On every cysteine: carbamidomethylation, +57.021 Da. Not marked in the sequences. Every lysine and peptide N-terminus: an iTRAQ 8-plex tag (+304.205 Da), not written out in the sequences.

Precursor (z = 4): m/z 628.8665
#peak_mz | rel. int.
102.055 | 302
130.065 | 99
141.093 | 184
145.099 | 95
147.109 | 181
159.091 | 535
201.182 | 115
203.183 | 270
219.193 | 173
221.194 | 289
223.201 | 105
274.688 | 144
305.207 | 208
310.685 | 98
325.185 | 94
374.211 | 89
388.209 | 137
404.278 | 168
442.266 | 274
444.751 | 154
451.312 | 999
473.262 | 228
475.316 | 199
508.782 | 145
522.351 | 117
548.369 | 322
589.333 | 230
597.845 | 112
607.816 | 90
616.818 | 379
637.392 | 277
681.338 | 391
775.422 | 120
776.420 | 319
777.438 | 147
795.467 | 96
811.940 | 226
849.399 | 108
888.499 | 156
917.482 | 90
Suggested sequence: VAPEESPVLLTEAPLNPK [probable, 90%]
PTMs: only the fixed ones; Elemental formula: C100[13C]14H190N26[15N]2O34; Bonds covered: 5 of 17; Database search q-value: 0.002; Neutral mass: 2511.437 Da; Residues the ladder does not order: P3-S6, P7-N16
Explained peaks: E immonium (102.06); y2²⁺ (274.69); internal PLN (325.19); b1 (404.28); y1 (451.31); b2 (475.32); y2 (548.37); b6 (917.48)

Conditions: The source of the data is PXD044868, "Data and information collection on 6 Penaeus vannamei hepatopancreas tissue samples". The sample derives from Penaeus vannamei. The sample: material: hepatopancreas; treatment: white spot syndrome virus infection; time: 12 h post infection. Peptides were generated by digestion with trypsin. Instrument used: Q Exactive HF.